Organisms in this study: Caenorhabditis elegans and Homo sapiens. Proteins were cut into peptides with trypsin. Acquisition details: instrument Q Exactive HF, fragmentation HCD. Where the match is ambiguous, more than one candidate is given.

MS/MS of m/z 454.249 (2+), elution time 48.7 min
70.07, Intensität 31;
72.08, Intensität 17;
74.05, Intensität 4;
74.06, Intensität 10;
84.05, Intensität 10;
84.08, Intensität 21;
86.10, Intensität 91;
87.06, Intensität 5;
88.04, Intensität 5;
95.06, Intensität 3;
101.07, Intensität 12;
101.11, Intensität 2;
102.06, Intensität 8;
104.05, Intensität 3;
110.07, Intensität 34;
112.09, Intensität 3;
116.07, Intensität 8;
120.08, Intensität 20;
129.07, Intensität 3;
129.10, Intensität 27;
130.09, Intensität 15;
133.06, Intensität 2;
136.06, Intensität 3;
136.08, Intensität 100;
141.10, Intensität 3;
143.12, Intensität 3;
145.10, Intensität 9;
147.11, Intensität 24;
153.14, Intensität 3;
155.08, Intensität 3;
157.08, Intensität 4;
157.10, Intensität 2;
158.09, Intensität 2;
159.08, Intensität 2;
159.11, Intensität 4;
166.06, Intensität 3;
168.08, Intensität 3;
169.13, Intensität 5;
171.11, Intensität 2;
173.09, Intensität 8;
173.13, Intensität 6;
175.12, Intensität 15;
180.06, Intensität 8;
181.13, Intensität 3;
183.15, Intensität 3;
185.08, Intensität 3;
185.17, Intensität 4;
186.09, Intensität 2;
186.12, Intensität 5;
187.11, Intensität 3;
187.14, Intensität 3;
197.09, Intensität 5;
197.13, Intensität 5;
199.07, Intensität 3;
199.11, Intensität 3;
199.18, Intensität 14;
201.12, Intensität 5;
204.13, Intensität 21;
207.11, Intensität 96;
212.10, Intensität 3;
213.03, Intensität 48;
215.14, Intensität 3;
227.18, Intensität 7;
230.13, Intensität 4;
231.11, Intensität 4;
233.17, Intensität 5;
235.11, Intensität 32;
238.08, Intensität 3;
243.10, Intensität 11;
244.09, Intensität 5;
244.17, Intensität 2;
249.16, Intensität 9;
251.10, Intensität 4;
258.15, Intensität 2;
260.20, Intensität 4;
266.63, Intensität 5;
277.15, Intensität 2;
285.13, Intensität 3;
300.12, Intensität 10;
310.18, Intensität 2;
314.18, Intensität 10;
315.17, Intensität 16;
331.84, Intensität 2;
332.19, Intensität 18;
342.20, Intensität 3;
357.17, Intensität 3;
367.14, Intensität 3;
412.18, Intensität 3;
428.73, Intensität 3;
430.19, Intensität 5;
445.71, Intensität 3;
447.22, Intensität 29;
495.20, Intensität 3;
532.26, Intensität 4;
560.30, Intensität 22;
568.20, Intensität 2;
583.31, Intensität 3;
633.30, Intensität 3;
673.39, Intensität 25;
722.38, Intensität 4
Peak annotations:
147.11  y_1 +K
204.13  y_2 +G
332.19  y_3 +Q
447.22  y_4 +D
560.30  y_5 +I
673.39  y_6 +L
235.11  b_2 +AY
129.10  y_1-H2O
130.09  y_1-NH3
186.12  y_2-H2O
187.11  y_2-NH3
314.18  y_3-H2O
315.17  y_3-NH3
430.19  y_4-NH3
207.11  a_2
158.09  int QG-CO
186.09  int QG
199.18  int LI-CO
227.18  int LI
244.09  int DQ
249.16  int YL-CO
277.15  int YL
342.20  int LID
357.17  int IDQ
84.05  Q-NH3 immonium
84.08  K-NH3 immonium
86.10  L/I immonium
88.04  D immonium
101.07  Q immonium
101.11  K immonium
136.08  Y immonium
First choice: AYLIDQGK
Certainty: 0.99
Modifications: none; Chemical formula: C41H66N10O13; Theoretical neutral mass: 906.4811 Da; Organism: Caenorhabditis elegans